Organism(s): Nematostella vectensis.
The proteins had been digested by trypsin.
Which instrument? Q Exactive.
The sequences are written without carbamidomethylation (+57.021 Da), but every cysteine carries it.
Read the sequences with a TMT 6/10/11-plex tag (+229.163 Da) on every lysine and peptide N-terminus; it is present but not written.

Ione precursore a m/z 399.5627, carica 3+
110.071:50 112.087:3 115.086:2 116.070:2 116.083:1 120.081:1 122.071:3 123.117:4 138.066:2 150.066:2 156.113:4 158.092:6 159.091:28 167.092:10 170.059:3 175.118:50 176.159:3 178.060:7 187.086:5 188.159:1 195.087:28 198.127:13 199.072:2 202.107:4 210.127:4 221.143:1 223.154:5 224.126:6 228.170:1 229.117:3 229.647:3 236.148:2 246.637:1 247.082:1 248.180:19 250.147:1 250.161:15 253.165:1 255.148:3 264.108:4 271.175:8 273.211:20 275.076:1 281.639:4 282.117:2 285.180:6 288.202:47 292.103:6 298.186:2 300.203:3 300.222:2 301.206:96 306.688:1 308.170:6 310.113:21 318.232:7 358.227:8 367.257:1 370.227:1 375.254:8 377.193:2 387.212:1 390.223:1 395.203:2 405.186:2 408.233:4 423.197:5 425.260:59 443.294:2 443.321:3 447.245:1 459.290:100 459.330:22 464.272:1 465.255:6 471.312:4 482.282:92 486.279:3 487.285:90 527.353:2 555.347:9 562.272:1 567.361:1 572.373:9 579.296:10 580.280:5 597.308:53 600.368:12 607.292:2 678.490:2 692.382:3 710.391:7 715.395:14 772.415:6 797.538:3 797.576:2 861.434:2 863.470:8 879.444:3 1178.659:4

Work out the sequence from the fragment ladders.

The neutral mass of the precursor (m/z 399.5627, 3+) is 1195.666 Da.

y ions: C-terminus first, starting mass water plus a proton (19.018):
y1 175.118: +156.100 = R
y2 288.202: +113.084 = L/I
y3 425.260: +137.058 = H
y4 482.282: +57.022 = G
y5 597.308: +115.026 = D
y6 710.391: +113.083 = L/I
Delta (MH+ - last y): 486.28 = a gap (could be A + W, or E + Q, after taking off the terminal +229.16, in either order)

b ions, from the N-terminus, starting at a proton (1.007):
b1 301.206: +300.199 = A with the terminal +229.16
b2 487.285: +186.079 = W
b3 600.368: +113.083 = L/I
b4 715.395: +115.027 = D
b5 772.415: +57.020 = G
How far from the last b ion to MH+ minus water? 406.25 = an unassigned stretch

The matching sequence is AWLDGHIR, which has a calculated mass of 1195.666 Da. The ladders do not distinguish L from I.

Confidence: almost certain
Annotation:
a2	459.290
b1	301.206
y4	482.282
b2	487.285
y3	425.260
y5	597.308
y1	175.118
H immonium	110.071
y2	288.202
int GH	195.087
W immonium	159.091
int DGH	310.113
a1	273.211
b4	715.395
b3	600.368
int GH-CO	167.092
y5-H2O	579.296
a3	572.373
y2-NH3	271.175
y6	710.391
int GHI	308.170
y4-NH3	465.255
b5	772.415
y1-NH3	158.092
int LDGH	423.197
y5-NH3	580.280
y3-NH3	408.233
y6-H2O	692.382
R-NH3 immonium	112.087
y7-NH3	879.444
int LD	229.117
y4-H2O	464.272